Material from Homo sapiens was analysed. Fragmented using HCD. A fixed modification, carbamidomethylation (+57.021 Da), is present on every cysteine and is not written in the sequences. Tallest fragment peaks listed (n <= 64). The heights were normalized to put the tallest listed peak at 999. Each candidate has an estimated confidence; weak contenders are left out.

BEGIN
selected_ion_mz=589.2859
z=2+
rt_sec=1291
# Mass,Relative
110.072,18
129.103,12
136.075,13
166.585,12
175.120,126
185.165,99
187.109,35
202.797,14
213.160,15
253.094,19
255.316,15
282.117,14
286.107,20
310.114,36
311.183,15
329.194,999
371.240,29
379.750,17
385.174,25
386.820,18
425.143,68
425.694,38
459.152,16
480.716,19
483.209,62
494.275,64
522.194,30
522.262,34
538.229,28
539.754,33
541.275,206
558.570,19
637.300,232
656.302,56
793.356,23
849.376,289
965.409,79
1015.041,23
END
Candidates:
  VLDGHDPDPGR (99%)
Formula: C49H76N16O18; Error: +4.2 ppm; Bond coverage: 8 of 10
Identified fragments:
329.194,y3
849.376,b8
637.300,b6
541.275,y5
175.120,y1
185.165,a2
965.409,y9
425.143,internal DGHD
483.209,y9^2
656.302,y6
425.694,y8^2
310.114,internal DGH
539.754,y10^2
793.356,y7
253.094,internal HD
110.072,imm(H)
311.183,y3-H2O
213.160,b2